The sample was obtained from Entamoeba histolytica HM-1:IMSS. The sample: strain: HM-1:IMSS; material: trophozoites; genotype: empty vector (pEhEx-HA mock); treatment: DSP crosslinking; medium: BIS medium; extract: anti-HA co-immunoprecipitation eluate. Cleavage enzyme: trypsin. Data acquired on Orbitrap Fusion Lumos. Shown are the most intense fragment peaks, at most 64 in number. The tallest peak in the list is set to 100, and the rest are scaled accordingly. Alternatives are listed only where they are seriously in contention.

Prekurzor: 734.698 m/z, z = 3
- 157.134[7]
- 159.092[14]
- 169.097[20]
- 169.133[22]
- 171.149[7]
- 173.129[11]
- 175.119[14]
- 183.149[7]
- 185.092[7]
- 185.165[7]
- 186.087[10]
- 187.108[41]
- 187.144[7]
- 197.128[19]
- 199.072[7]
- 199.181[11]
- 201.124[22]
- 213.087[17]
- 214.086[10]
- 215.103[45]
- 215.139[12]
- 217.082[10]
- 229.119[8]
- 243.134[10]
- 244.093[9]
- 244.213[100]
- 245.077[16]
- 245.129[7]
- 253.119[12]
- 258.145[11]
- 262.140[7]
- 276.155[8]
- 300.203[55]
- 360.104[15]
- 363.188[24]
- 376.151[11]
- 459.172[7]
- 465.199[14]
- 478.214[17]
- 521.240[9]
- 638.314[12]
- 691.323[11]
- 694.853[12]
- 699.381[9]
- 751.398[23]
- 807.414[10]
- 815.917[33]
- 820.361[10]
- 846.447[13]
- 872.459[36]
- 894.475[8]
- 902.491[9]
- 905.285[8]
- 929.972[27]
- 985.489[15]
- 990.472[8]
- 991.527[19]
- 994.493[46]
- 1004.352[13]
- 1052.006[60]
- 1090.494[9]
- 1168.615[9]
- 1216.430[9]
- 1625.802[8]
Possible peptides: {"VDEDLELLREGIENVDSEK": 0.99}
Calculated mass: 2201.0699 Da | Bonds covered: 15 of 18 | From protein: Uncharacterized protein (EHI_083620, C4M946) | Protein positions: 817-835 | Observed mass: 2201.072 Da
Fragment ions: y18++ (1052.006) | y17++ (994.493) | b2 (215.103) | a2 (187.108) | y15++ (872.459) | y14++ (815.917) | y16++ (929.972) | y3 (363.188) | y13++ (751.398) | int(DL-CO) (201.124) | y4 (478.214) | int(DE) (245.077) | int(DED) (360.104) | y17-H2O++ (985.489) | y12++ (694.853) | y11++ (638.314) | int(LE-CO) (215.139) | y2-H2O (258.145) | y6 (691.323) | int(LE) (243.134) | int(SE) (217.082) | y7 (820.361) | int(EN) (244.093) | y2 (276.155) | b14 (1625.802) | int(DL) (229.119) | y9 (990.472) | b4 (459.172) | int(SE-H2O) (199.072)